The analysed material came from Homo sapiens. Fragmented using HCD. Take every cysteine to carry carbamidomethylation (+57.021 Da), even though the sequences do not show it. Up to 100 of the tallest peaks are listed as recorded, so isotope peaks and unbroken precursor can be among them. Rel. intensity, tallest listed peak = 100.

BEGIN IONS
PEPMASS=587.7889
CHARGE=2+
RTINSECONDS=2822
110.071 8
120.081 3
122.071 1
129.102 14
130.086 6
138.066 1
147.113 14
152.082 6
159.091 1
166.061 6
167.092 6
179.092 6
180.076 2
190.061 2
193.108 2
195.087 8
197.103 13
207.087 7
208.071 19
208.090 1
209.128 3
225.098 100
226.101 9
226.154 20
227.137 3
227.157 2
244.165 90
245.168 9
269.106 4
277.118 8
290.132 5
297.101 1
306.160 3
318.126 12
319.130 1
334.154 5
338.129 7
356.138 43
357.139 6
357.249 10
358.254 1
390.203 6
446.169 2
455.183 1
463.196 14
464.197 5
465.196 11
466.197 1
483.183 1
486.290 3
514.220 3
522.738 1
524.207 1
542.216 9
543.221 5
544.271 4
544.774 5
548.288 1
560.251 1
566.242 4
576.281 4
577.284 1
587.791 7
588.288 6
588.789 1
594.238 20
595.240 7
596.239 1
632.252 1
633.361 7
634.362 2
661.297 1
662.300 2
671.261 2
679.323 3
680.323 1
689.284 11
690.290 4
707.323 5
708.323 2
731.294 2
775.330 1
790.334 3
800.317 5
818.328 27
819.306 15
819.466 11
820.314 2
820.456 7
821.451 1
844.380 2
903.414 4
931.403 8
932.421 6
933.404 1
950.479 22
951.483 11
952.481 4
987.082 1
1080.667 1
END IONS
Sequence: SHMWFEIPK
Chance of being right: 0.99
Next best: -
Formula: C56H79N13O13S
Monoisotopic mass: 1173.5641 Da
Mass error: -0.7 ppm
Taxon: Homo sapiens
Order not fixed by the main ion series: none
Assignments: [(110.071, "Imm-H"), (120.081, "Imm-F"), (129.102, "y1-H2O"), (130.086, "y1-NH3"), (147.113, "y1"), (159.091, "Imm-W"), (197.103, "a2"), (207.087, "b2-H2O"), (208.090, "b2-H2O M+1"), (225.098, "b2"), (226.101, "b2 M+1"), (226.154, "y2-H2O"), (227.137, "y2-NH3"), (227.157, "y2-H2O M+1"), (244.165, "y2"), (245.168, "y2 M+1"), (269.106, "internal-HM"), (277.118, "internal-FE"), (290.132, "internal-MW-CO"), (306.160, "internal-WF-CO"), (318.126, "internal-MW"), (319.130, "internal-MW M+1"), (334.154, "internal-WF"), (338.129, "b3-H2O"), (356.138, "b3"), (357.139, "b3 M+1"), (357.249, "y3"), (358.254, "y3 M+1"), (390.203, "internal-FEI"), (455.183, "internal-HMW"), (463.196, "internal-WFE"), (464.197, "internal-WFE M+1"), (465.196, "internal-MWF"), (466.197, "internal-MWF M+1"), (486.290, "y4"), (514.220, "a4"), (524.207, "b4-H2O"), (542.216, "b4"), (543.221, "b4 M+1"), (544.271, "y8^2"), (544.774, "y8^2 M+1"), (576.281, "internal-WFEI"), (577.284, "internal-WFEI M+1"), (587.791, "p^2"), (588.288, "p^2 M+1"), (588.789, "p^2 M+2"), (594.238, "internal-MWFE"), (595.240, "internal-MWFE M+1"), (596.239, "internal-MWFE M+2"), (633.361, "y5"), (634.362, "y5 M+1"), (689.284, "b5"), (690.290, "b5 M+1"), (790.334, "a6"), (800.317, "b6-H2O"), (818.328, "b6"), (903.414, "a7"), (931.403, "b7"), (950.479, "y7"), (951.483, "y7 M+1"), (952.481, "y7 M+2")]